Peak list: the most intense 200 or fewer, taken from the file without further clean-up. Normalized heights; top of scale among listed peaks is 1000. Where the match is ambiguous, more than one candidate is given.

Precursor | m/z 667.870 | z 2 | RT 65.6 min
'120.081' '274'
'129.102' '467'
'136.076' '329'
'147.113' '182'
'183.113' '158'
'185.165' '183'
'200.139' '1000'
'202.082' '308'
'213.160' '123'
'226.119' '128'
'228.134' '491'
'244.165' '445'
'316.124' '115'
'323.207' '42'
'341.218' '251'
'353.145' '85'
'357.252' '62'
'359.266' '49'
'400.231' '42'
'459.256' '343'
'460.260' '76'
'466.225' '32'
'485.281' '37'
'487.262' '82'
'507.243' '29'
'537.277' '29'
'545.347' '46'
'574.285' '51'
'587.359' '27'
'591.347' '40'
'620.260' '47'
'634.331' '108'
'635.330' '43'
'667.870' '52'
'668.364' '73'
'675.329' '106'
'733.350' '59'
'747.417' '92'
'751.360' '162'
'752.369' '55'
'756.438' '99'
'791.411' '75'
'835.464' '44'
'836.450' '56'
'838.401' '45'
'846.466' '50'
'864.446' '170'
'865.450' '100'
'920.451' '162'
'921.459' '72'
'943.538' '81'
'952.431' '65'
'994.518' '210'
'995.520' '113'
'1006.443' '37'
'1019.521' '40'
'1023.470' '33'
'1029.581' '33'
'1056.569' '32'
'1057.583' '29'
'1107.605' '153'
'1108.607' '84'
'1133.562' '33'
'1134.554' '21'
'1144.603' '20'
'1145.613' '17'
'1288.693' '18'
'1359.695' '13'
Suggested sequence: NLLSSTQSFIPK (near certain, 99%)
Molecular formula: C60H99N15O19; Theoretical neutral mass: 1333.7242 Da; Matched intensity: 47%; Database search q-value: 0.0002; Protein match: Regulation of nuclear pre-mRNA domain-containing protein 2 (Rprd2, Q6NXI6); Protein's organism: Mus musculus; Neutral mass: 1333.725 Da; Order not fixed by the main ion series: N1-L2, S4-Q7, S8-F9
Interpreted peaks: 120.081 imm(F); 129.102 y1-H2O; 147.113 y1; 200.139 a2; 228.134 b2; 244.165 y2; 323.207 b3-H2O; 341.218 b3; 357.252 y3; 591.347 y5; 667.870 precursor++; 994.518 y9; 995.520 y9 isotope; 1107.605 y10; 1108.607 y10 isotope
Likely co-fragmented peptide: SNNVEMDWVLK [z=2] - 202.082 b2; 316.124 b3; 359.266 y3; 545.347 y4; 791.411 y6; 920.451 y7; 1019.521 y8; 1133.562 y9

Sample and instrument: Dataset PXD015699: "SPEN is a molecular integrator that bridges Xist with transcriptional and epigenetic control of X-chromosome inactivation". Organism(s): Mus musculus. Recorded for this sample: material: nuclear extract; extract: GFP-trap immunoprecipitate. Digestion was done with trypsin. Tandem mass spectra were obtained on Q Exactive HF-X by means of HCD fragmentation.